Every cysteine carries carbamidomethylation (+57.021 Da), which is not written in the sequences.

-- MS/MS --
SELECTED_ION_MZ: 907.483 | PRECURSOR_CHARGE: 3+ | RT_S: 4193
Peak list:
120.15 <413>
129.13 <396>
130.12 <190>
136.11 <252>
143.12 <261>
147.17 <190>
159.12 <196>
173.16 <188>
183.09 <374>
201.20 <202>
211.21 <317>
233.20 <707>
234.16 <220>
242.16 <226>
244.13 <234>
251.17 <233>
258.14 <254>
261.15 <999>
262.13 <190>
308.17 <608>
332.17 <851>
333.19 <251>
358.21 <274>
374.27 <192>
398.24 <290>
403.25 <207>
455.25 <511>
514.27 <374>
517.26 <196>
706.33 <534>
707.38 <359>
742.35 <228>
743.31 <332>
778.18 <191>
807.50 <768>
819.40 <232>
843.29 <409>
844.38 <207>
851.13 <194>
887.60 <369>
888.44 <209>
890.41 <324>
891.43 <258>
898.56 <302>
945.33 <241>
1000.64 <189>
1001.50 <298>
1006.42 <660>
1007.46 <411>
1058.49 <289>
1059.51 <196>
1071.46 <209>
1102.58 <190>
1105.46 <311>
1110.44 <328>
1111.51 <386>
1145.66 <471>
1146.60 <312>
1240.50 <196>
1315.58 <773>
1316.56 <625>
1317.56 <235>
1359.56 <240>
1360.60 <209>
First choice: LFAVSSDGAVTTQQPLVYTIDRPNK - 0.98
Mods: none | Elemental formula: C121H194N32O39 | Intensity explained: 49% | Cleavages seen: 13 of 24 | Protein match: Uncharacterized protein (A0A913X787) | Residues: 71-95 | Protein's organism: Exaiptasia diaphana | Observed mass: 2719.427 Da | Residues whose order the peaks leave open: L1-A3, G8-V10, T11-Q14, P15-L16, I20-D21, P23-N24
Peak identities:
147.17: y(1) +K
358.21: y(3) +PN
514.27: y(4) +R
742.35: y(6) +ID
843.29: y(7) +T
1006.42: y(8) +Y
1105.46: y(9) +V
1315.58: y(11) +PL
887.60: y(15)^2
1001.50: y(18)^2 +GAV
1058.49: y(19)^2 +D
706.33: y(19)^3
1145.66: y(21)^2 +SS
332.17: b(3) +LFA
129.13: y(1)-H2O
233.20: a(2)
403.25: a(4)
244.13: y(2)-NH3 or b(2)-NH3
261.15: y(2) or b(2)
120.15: F immonium
136.11: Y immonium
844.38: y(7) M+1
1007.46: y(8) M+1
1316.56: y(11) M+1

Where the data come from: Biological source: Exaiptasia diaphana. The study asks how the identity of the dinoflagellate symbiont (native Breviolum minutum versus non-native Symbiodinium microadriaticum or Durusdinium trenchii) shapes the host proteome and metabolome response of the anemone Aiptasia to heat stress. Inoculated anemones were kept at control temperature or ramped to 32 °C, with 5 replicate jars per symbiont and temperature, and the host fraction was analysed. The sample: material: host tissue fraction (symbionts removed). The enzyme used for digestion was trypsin. Acquisition: HCD on Orbitrap Fusion Lumos. Fragment tolerance: 0.5 m/z.